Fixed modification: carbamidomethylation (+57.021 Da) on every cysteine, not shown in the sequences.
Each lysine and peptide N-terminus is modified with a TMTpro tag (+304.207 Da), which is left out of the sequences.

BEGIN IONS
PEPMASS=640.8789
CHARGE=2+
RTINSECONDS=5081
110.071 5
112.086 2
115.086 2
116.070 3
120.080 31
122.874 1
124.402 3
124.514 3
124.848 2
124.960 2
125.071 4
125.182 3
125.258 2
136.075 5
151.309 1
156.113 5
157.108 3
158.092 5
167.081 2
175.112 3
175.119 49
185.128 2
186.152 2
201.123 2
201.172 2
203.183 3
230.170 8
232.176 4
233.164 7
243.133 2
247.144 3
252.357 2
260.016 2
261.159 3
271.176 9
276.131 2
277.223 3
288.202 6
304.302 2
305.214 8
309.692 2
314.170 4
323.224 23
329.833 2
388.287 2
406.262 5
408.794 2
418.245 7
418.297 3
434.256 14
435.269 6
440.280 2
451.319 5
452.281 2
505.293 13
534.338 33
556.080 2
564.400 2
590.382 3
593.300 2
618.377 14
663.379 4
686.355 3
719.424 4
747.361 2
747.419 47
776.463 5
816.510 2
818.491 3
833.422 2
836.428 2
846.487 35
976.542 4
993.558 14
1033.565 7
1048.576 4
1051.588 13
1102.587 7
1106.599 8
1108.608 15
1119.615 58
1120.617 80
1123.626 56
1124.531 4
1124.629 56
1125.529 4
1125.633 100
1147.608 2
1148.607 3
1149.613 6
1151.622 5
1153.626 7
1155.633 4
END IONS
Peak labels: 112.086: immonium R-NH3, 120.080: immonium F, 157.108: y1-H2O, 158.092: y1-NH3, 175.119: y1, 271.176: y2-NH3, 288.202: y2, 305.214: cleaved tag, 314.170: AIE internal, 406.262: a1, 418.245: y3-NH3, 434.256: b1, 435.269: y3, 505.293: b2, 534.338: y4, 590.382: a3, 618.377: b3, 663.379: y5, 719.424: a4, 747.419: b4, 776.463: y6, 818.491: a5, 846.487: b5, 993.558: b6
Peptide call: EAIEVFIR (prob. 99%)
PTMs: only the fixed ones
Calculated mass: 1279.7461 Da
Precursor mass error: -2.2 ppm
Intensity explained: 35%
From protein: Guanylate-binding protein 1 (GBP1, P32455)
Taxon: Homo sapiens
Precursor neutral mass: 1279.743 Da

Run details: Sample: Homo sapiens. The protease here was trypsin. MS2 spectra: HCD, acquired on Orbitrap Exploris 480.